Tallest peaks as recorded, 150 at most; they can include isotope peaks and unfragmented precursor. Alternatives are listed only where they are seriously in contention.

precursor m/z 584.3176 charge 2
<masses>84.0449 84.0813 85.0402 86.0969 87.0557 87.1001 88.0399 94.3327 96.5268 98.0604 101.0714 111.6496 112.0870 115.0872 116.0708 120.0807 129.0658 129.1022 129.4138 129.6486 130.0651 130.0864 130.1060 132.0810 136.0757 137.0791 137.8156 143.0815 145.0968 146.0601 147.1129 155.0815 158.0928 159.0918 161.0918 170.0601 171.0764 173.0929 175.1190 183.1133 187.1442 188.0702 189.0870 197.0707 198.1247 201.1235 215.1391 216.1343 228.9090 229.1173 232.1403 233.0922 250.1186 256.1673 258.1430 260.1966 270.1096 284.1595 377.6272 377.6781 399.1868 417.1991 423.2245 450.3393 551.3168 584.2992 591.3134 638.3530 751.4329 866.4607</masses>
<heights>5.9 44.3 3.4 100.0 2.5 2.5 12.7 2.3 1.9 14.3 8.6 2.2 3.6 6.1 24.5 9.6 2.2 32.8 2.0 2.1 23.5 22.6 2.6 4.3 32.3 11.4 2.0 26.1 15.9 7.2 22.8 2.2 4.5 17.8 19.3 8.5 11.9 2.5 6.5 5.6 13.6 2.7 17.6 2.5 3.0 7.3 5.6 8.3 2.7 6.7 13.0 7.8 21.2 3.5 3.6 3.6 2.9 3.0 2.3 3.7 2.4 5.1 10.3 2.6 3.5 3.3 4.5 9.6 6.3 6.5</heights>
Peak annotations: 84.0449 (imm E-H2O), 84.0813 (imm K-NH3), 86.0969 (imm L/I), 87.1001 (imm L/I iso1), 88.0399 (imm D), 120.0807 (imm F), 129.1022 (y1-H2O), 130.0864 (y1-NH3), 147.1129 (y1), 161.0918 (a2), 171.0764 (b2-H2O), 189.0870 (b2), 258.1430 (y2-H2O), 284.1595 (b3-H2O), 399.1868 (b4-H2O), 417.1991 (b4), 423.2245 (y3), 551.3168 (y4), 638.3530 (y5), 751.4329 (y6), 866.4607 (y7)
Peptide call: STIDLSKFEK [99%]
Elemental formula: C52H86N12O18
Error: +2.0 ppm
Intensity explained: 49%
Bond coverage: 7 of 9
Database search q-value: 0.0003
Precursor neutral mass: 1166.621 Da

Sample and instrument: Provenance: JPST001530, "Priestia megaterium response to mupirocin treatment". The sample was sourced from Priestia megaterium NBRC 15308 = ATCC 14581. Sample details: strain: NBRC 15308 (ATCC 14581). Digested with trypsin. What were the spectra measured on? Q Exactive.